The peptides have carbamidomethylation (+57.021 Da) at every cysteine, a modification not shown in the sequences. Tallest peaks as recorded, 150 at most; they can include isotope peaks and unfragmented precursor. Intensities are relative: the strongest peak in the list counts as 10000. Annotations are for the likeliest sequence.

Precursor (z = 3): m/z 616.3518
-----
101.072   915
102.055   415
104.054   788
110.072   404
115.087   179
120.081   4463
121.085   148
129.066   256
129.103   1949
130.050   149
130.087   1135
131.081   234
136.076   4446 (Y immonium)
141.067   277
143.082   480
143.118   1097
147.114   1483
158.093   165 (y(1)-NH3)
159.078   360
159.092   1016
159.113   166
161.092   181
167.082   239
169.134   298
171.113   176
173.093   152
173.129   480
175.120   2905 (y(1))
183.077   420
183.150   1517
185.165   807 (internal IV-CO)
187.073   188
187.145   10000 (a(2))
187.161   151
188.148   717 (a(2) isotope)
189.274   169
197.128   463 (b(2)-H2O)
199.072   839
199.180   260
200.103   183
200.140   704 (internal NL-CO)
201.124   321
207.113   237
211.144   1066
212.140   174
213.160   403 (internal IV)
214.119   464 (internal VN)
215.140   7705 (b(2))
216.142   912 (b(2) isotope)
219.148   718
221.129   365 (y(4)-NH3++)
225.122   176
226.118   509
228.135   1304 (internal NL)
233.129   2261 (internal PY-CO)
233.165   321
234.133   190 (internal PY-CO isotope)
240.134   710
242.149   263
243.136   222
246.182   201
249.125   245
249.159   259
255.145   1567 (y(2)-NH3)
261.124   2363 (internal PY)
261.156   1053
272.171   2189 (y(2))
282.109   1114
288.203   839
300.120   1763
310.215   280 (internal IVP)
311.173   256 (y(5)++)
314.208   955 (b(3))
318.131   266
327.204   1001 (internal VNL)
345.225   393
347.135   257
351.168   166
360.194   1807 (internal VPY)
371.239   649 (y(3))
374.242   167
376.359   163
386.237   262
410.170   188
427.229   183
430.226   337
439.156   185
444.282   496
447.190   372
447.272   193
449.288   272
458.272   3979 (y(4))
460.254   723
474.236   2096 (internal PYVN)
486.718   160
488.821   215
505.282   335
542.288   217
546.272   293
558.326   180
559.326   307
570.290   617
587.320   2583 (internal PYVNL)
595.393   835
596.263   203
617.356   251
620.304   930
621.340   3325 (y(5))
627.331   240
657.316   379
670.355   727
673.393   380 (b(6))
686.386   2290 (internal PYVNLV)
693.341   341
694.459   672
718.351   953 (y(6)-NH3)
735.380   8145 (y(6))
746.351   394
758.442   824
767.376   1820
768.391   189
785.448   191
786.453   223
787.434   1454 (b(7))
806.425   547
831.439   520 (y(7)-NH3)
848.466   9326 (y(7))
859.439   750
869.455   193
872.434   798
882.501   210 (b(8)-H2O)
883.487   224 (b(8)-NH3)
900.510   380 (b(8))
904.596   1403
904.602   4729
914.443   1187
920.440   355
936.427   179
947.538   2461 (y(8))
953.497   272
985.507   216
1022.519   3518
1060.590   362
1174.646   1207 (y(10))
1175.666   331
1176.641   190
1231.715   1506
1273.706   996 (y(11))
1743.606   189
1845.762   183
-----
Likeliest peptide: TIVPYVNLVINYSVPR [99%]
Theoretical neutral mass: 1846.0353 Da
Share of listed intensity explained: 57%
Backbone bonds with an ion: 13 of 15
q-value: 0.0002
Source protein: C3H1-type domain-containing protein (Tb11.46.0009, Q386W1)
Position in protein: 415-430
Order not shown by the fragments: T1-I2, P4-Y5

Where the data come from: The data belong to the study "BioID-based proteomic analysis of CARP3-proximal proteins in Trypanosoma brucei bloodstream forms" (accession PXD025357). Species sampled: Trypanosoma brucei. BioID streptavidin enrichment; short SDS-PAGE single band, reduction, alkylation, in-gel trypsin digest; nanoLC C18 108 min gradient on Q Exactive, positive mode, top-12 data-dependent HCD. Experimental condition: material: cells; time: bloodstream form. The proteins were cleaved with trypsin. The instrument was Q Exactive. Peaks come from MaxQuant's processed lists, in which most multiply charged fragments are given as 1+.